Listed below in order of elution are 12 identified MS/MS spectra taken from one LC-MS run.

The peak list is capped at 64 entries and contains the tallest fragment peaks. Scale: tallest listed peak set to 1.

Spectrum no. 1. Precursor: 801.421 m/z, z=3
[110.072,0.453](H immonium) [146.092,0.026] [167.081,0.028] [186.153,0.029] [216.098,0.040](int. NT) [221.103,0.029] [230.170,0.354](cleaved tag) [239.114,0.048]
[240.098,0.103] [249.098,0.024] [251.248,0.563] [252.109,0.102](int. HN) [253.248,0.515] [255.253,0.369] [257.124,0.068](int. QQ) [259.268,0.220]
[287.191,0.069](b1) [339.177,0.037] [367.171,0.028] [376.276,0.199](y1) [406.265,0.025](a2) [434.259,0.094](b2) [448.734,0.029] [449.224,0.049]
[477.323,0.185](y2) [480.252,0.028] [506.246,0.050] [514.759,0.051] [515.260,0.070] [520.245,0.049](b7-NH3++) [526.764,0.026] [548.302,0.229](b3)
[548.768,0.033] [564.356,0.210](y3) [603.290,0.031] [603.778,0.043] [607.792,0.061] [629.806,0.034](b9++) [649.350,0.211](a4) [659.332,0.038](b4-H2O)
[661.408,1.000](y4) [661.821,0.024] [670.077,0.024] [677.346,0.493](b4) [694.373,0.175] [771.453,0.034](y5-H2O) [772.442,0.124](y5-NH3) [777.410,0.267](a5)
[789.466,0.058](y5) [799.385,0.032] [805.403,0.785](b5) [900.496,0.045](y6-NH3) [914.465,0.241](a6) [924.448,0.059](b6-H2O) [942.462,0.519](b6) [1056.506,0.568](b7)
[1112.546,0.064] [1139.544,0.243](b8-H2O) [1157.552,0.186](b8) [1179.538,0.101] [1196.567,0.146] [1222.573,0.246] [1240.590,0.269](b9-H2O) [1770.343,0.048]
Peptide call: [TMT6plex]-GFNEQHNTTVQQQPSTK[TMT6plex] (confidence 99%)
Mods: a TMT 6/10/11-plex tag on the N-terminus and a TMT 6/10/11-plex tag on K17
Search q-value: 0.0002
From protein: Stearoyl-CoA 9-desaturase (KIW84_064638, A0A9D5A9E1)

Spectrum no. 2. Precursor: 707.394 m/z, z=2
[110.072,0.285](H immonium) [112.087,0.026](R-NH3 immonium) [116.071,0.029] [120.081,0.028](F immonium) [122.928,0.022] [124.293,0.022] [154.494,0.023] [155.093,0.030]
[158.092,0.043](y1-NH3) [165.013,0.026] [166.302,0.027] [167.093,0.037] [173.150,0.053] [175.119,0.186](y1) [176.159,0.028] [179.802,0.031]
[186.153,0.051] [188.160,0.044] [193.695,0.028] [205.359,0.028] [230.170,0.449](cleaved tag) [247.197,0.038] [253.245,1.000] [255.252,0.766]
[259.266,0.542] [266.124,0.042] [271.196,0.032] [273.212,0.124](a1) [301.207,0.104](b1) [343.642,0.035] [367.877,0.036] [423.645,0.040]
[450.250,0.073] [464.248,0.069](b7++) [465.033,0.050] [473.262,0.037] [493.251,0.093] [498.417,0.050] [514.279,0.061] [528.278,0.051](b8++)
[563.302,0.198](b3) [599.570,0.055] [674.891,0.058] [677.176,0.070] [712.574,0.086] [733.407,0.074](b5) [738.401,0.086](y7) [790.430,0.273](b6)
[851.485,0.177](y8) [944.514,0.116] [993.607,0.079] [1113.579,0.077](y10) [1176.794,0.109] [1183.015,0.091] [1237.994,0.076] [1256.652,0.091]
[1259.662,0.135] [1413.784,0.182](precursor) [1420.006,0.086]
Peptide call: [TMT6plex]-AFDLGGHQIAR (confidence 99%)
Mods: a TMT 6/10/11-plex tag on the N-terminus
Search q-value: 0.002

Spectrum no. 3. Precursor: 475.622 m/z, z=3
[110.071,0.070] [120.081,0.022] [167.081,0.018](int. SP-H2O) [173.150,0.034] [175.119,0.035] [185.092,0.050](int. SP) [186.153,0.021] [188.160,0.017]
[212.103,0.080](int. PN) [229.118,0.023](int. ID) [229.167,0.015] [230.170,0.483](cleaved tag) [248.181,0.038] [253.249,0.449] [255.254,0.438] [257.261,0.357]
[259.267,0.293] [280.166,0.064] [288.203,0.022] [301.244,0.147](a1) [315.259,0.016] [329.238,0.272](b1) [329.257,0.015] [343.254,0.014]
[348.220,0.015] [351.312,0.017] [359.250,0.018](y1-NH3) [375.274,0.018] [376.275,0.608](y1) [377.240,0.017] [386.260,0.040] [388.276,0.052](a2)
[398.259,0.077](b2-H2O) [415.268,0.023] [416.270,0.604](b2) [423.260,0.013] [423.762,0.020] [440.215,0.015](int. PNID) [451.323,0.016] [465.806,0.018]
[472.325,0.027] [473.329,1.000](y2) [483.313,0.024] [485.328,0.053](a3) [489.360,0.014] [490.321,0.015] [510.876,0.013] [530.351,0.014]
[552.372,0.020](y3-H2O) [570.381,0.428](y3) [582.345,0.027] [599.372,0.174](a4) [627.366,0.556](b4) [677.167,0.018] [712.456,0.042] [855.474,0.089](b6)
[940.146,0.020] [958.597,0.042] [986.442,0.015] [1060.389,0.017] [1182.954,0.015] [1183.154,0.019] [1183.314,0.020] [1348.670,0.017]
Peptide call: [TMT6plex]-VSPNIDPPK[TMT6plex] (confidence 99%)
Mods: a TMT 6/10/11-plex tag on the N-terminus and a TMT 6/10/11-plex tag on K9
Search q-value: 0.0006

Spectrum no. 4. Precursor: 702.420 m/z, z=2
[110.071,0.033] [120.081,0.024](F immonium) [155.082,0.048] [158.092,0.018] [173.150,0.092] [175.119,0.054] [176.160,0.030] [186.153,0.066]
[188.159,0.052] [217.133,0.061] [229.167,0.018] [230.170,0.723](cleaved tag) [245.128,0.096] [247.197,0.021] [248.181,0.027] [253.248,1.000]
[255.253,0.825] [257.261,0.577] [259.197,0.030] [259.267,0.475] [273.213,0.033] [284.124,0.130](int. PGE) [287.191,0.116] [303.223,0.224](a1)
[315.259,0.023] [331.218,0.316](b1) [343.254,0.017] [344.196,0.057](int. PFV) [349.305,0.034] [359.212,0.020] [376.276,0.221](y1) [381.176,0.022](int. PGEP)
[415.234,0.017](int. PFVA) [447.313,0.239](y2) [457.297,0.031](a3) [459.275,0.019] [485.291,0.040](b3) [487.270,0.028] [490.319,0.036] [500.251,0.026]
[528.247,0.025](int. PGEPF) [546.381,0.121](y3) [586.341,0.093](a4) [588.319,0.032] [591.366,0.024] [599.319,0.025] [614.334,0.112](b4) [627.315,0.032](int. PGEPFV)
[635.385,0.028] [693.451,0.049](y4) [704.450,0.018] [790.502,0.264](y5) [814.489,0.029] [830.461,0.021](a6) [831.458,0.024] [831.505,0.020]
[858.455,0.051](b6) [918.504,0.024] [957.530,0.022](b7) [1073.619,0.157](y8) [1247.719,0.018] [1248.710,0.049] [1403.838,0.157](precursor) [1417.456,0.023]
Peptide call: [TMT6plex]-TPGEPFVAK[TMT6plex] (confidence 99%)
Mods: a TMT 6/10/11-plex tag on the N-terminus and a TMT 6/10/11-plex tag on K9
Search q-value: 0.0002
From protein: Saposin B-type domain-containing protein (KIW84_011263, A0A9D4YM86)

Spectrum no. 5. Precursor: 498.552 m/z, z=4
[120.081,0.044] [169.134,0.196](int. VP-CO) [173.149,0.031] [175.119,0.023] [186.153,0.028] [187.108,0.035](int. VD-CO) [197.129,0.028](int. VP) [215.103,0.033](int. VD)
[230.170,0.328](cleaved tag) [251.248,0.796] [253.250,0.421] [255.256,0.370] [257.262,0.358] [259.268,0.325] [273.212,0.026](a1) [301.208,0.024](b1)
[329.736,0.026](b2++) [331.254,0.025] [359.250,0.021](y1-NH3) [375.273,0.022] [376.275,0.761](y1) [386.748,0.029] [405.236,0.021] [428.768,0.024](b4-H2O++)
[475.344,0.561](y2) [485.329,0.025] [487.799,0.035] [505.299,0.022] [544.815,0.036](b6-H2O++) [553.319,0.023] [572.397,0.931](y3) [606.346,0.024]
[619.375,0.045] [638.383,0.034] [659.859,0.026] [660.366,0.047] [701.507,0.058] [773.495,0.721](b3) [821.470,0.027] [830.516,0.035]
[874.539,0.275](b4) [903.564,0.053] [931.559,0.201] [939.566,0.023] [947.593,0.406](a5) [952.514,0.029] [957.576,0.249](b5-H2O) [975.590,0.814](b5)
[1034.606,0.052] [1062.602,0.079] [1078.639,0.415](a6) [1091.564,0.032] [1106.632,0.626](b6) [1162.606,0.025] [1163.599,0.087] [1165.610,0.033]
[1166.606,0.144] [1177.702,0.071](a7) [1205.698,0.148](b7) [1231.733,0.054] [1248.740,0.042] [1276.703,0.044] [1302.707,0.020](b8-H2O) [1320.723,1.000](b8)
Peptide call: [TMT6plex]-AK[TMT6plex]DTTMVDVPVK[TMT6plex] (confidence 99%)
Mods: a TMT 6/10/11-plex tag on the N-terminus, a TMT 6/10/11-plex tag on K2 and a TMT 6/10/11-plex tag on K12
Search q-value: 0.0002
From protein: Water stress and hypersensitive response domain-containing protein (KIW84_045346, A0A9D5AWM0)

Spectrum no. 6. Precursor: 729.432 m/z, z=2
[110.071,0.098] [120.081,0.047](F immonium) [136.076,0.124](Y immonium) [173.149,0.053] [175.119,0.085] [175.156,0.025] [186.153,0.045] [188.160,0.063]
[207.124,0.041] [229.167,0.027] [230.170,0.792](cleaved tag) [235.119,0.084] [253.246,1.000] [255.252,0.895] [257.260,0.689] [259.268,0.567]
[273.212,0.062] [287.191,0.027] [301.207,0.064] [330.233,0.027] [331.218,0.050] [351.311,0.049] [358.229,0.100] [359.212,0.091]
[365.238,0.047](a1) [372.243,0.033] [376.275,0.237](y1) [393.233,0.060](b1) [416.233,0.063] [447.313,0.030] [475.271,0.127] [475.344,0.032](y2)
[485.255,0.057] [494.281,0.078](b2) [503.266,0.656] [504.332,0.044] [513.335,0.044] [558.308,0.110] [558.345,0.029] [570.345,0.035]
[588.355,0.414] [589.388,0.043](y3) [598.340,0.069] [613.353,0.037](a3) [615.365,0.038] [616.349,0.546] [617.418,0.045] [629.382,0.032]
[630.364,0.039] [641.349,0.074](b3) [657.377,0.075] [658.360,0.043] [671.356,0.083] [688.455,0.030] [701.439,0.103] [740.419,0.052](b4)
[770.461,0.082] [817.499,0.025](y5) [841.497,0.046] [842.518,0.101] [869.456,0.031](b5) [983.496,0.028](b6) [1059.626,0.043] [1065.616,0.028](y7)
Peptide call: [TMT6plex]-YTFVENVK[TMT6plex] (confidence 90%)
Mods: a TMT 6/10/11-plex tag on the N-terminus and a TMT 6/10/11-plex tag on K8
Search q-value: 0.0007
From protein: T-complex protein 1 subunit zeta 2 (KIW84_036264, A0A9D4Y537)

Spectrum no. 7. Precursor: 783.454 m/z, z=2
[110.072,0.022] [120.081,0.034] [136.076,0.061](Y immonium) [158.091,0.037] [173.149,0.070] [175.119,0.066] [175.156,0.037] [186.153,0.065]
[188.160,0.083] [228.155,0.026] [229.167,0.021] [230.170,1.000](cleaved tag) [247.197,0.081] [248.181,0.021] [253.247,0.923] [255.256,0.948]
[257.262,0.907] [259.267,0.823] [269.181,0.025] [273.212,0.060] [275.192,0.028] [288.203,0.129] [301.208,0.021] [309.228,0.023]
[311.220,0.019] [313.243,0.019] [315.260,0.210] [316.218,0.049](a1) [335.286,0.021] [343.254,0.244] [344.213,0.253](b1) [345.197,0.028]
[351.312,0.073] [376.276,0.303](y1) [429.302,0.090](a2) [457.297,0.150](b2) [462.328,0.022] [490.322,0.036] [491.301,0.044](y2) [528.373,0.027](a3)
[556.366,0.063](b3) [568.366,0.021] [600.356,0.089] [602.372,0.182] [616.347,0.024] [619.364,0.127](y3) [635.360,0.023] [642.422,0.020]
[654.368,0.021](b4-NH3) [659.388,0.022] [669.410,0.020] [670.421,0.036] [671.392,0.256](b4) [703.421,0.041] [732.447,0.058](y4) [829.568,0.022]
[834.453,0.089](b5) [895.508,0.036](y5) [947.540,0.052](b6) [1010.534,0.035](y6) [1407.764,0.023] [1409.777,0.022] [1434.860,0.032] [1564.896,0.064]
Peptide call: [TMT6plex]-NLVDYLQDK[TMT6plex] (confidence 99%)
Mods: a TMT 6/10/11-plex tag on the N-terminus and a TMT 6/10/11-plex tag on K9
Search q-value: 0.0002
From protein: 60S ribosomal protein L12 (KIW84_011434, A0A9D5BEX2)

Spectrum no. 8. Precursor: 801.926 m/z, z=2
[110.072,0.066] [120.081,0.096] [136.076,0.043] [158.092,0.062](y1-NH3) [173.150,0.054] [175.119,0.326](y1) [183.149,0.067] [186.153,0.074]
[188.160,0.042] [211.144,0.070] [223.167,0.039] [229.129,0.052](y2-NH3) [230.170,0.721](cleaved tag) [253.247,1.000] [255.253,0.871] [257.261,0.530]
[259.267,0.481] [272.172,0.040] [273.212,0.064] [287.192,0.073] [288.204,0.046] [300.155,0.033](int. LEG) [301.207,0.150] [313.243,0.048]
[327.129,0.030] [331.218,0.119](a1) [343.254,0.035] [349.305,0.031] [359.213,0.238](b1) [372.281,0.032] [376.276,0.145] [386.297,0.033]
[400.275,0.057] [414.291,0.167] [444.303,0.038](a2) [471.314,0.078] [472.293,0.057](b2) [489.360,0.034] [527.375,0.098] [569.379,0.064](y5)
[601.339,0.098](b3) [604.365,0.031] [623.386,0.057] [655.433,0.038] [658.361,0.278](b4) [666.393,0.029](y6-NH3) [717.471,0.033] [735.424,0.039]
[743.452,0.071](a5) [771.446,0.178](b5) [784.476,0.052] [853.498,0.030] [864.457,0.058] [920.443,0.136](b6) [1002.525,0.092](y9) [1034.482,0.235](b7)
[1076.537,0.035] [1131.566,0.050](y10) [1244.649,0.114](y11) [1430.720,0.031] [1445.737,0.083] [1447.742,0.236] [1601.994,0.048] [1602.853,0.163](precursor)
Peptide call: [+229.1629]-ELEGIC[+45.9877]NPIIAR (confidence 90%)
From protein: Heat shock cognate 70 kDa protein 2 (KIW84_075943, A0A9D4VXS2)

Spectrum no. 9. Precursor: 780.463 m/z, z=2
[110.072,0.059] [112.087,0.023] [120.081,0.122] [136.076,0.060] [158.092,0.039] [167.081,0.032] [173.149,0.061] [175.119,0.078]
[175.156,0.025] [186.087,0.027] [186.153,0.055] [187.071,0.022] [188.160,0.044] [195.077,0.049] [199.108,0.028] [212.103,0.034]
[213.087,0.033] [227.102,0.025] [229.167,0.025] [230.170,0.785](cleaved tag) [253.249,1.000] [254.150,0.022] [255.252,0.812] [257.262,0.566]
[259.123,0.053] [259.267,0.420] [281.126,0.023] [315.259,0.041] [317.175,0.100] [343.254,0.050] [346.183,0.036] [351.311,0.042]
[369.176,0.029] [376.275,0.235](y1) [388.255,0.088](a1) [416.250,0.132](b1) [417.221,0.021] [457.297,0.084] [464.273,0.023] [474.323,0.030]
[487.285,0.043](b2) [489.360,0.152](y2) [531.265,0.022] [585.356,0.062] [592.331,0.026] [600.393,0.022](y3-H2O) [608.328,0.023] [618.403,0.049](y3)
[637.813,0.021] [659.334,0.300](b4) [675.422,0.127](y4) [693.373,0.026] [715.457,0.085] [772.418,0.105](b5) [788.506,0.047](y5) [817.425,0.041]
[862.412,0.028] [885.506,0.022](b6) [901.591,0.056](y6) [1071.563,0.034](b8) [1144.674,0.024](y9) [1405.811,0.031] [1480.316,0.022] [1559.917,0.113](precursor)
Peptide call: [TMT6plex]-WAGDIIGELK[TMT6plex] (confidence 99%)
Mods: a TMT 6/10/11-plex tag on the N-terminus and a TMT 6/10/11-plex tag on K10
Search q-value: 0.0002

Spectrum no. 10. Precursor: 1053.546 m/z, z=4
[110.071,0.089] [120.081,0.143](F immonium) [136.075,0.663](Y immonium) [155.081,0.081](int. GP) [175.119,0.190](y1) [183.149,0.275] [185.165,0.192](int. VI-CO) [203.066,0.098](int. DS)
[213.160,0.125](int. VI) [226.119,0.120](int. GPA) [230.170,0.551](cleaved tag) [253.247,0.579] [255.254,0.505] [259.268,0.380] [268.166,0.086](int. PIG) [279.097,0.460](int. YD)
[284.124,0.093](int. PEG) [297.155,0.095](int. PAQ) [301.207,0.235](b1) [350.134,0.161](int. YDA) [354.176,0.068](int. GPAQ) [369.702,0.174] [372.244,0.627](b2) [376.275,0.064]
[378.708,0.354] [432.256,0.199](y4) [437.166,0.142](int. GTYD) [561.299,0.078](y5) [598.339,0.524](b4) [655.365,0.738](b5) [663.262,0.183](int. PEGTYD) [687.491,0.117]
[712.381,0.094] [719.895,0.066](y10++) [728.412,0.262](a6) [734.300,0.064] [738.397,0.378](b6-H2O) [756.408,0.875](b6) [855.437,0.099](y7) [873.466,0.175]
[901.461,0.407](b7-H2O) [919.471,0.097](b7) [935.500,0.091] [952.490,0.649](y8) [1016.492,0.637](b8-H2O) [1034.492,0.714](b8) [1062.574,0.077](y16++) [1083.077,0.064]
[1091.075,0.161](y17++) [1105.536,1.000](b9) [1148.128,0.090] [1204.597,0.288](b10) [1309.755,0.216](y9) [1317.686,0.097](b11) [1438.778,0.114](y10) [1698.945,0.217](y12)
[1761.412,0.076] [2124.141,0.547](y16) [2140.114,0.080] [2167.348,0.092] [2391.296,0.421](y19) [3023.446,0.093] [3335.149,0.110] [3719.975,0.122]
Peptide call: [TMT6plex]-AAPEGTYDAVIVDSSDPIGPAQELFEK[TMT6plex]PFFESVAR (confidence 99%)
Mods: a TMT 6/10/11-plex tag on the N-terminus and a TMT 6/10/11-plex tag on K27
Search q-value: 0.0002
From protein: Spermidine synthase 1 (SPDSYN1, Q9ZTR1)

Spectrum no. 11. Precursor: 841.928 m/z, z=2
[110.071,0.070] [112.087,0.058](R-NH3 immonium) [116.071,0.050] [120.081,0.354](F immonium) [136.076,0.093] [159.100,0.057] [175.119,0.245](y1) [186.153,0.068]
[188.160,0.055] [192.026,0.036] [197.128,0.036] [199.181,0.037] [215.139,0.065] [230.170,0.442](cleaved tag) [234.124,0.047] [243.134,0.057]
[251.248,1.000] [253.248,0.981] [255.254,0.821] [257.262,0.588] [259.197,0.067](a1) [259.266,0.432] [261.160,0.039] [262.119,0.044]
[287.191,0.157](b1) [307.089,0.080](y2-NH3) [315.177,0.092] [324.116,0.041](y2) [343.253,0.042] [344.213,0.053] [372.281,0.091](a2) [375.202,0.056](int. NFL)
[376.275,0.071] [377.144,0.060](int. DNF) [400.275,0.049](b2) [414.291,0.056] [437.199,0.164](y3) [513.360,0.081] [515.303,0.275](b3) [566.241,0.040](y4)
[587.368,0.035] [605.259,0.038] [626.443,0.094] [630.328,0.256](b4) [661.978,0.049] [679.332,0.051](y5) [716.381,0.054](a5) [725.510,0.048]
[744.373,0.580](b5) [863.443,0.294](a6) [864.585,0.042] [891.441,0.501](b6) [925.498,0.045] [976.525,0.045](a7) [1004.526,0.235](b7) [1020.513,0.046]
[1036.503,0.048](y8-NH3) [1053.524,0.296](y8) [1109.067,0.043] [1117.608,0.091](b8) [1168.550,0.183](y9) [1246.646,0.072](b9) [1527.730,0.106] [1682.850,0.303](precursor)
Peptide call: [+229.1629]-GLDDNFLLELC[+45.9877]R (confidence 90%)
From protein: Homoserine dehydrogenase (KIW84_053268, A0A9D4WQ07)

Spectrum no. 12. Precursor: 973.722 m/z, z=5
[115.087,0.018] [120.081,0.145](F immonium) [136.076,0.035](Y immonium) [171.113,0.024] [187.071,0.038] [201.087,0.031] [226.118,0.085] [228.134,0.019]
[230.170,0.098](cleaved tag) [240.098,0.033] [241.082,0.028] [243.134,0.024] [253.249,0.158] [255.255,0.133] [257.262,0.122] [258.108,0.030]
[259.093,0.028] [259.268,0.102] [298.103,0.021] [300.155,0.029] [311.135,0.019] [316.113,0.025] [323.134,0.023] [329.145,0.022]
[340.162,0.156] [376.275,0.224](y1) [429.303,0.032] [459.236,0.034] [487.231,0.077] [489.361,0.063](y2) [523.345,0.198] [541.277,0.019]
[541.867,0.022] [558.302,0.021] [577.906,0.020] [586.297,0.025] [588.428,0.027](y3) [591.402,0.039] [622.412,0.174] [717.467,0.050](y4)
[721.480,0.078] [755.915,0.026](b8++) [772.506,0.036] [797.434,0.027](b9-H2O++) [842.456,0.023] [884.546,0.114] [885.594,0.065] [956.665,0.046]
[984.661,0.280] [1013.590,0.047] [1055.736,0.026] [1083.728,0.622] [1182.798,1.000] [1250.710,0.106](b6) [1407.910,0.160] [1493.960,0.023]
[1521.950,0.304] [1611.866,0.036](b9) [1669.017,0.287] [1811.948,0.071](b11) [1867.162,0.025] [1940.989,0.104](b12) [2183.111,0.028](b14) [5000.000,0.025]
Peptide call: [TMT6plex]-EYLK[TMT6plex]EEPYTAEEIENITGENLTSFLNINASYLEVIK[TMT6plex] (confidence 90%)
Mods: a TMT 6/10/11-plex tag on the N-terminus, a TMT 6/10/11-plex tag on K4 and a TMT 6/10/11-plex tag on K36
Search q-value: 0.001
Further peaks fit a co-eluting peptide: [TMT6plex]-K[TMT6plex]GQLVVVPQNFVVAEQAGEEEGLEYVVFK[TMT6plex], charge 4, m/z 974.05; its peaks: 523.345 [y2], 622.412 [y3], 721.480 [y4], 772.506 [b3], 884.546 [y5], 885.594 [b4], 984.661 [b5], 1013.590 [y6], 1083.728 [b6], 1182.798 [b7], 1407.910 [b9], 1521.950 [b10], 1669.017 [b11], 1867.162 [b13]

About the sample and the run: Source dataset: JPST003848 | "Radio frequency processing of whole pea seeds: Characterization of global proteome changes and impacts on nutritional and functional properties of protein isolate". The sample was sourced from Lathyrus oleraceus subsp. oleraceus. Experimental condition: material: seed protein isolate. The digestion used trypsin. Acquisition instrument: Q Exactive.